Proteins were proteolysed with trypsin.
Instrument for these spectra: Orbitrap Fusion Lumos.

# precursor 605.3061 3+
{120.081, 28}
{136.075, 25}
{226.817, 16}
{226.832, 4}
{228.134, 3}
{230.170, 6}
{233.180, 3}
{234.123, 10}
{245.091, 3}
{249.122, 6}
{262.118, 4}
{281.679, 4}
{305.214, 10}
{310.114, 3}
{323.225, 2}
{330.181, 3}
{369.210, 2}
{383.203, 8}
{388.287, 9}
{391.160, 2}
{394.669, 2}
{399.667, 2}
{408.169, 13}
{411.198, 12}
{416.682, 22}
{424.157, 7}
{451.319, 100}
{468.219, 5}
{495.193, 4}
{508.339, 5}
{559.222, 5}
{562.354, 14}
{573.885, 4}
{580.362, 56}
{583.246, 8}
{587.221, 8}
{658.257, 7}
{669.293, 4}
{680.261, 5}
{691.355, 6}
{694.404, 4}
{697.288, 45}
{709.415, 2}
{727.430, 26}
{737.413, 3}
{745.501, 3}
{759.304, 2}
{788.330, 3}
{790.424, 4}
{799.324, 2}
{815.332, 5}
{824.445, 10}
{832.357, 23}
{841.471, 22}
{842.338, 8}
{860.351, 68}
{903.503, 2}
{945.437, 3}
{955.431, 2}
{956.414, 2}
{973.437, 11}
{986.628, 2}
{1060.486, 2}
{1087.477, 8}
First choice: TTAHGDNYINFEK[TMTpro]
Confidence: 99%
Close rivals: nothing close
Mods: a TMTpro tag on K13
Observed mass: 1812.896 Da
Order taken from the database: T1-H4
Fragment assignments: y1 (451.319), b8 (860.351), y2 (580.362), b7 (697.288), F immonium (120.081), y3 (727.430), Y immonium (136.075), a8 (832.357), y4 (841.471), y2-H2O (562.354), b4 (411.198), b9 (973.437), y4-NH3 (824.445), int NF-CO (234.123), cleaved tag (305.214), b6 (583.246), a4 (383.203), b10 (1087.477), b8-H2O (842.338), int HGDN (424.157), b5 (468.219), b7-NH3 (680.261), a7 (669.293), int NF (262.118), y2-H2O^2 (281.679), a9 (945.437), int IN (228.134), int HGD (310.114), int NFE (391.160), b9-H2O (955.431), y3-H2O (709.415), b9-NH3 (956.414)